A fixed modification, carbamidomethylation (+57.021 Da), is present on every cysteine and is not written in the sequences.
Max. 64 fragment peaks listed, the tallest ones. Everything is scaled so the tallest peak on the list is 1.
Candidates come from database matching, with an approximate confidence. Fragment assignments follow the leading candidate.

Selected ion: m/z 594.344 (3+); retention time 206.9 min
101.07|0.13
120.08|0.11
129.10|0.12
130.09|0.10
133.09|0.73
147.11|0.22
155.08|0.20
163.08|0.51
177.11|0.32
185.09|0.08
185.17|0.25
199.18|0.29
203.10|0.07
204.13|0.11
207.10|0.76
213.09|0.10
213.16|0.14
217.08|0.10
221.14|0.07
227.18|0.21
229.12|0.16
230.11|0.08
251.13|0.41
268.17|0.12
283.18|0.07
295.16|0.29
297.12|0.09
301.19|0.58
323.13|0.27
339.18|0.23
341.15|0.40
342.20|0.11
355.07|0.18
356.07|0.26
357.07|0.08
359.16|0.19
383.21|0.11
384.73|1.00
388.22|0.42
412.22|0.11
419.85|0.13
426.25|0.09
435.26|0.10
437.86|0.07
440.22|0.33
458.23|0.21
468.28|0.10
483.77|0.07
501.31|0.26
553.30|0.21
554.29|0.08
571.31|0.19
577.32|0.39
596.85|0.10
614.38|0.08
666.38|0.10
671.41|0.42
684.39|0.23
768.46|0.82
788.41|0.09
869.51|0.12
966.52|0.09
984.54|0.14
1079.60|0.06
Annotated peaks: 101.07 imm Q, 129.10 y1-H2O, 130.09 y1-NH3, 147.11 y1, 155.08 internal-PG, 185.09 internal-SP, 185.17 internal-VI-CO, 199.18 internal-IL-CO, 203.10 a2, 204.13 y2, 213.09 b2-H2O, 213.16 internal-VI, 217.08 internal-DT, 227.18 internal-IL, 229.12 internal-LD, 230.11 internal-TQ, 268.17 internal-PGI, 283.18 y3-H2O, 301.19 y3, 341.15 b3-H2O, 342.20 internal-LLD, 359.16 b3, 384.73 y8++, 388.22 y4, 426.25 y9-H2O++, 435.26 y9++, 440.22 b4-H2O, 458.23 b4, 468.28 internal-PGIIS, 483.77 y10-H2O++, 501.31 y5, 553.30 b5-H2O, 571.31 b5, 596.85 y12-H2O++, 614.38 y6, 666.38 b6-H2O, 671.41 y7, 684.39 b6, 768.46 y8, 869.51 y9, 966.52 y10-H2O, 984.54 y10, 1079.60 y11-H2O
Potential peptides: {"ETQVILLDTPGIISPGK": "secure, 99%"}
Calculated mass: 1779.9982 Da; Cleavages seen: 14 of 16; Taxon: Homo sapiens; Measured neutral mass: 1780.010 Da

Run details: Sampled organism(s): Homo sapiens. Experimental condition: material: colorectal tissue, microdissected cells (FFPE); clinical group: adenoma. Peptides were generated by digestion with trypsin. Acquired with HCD fragmentation.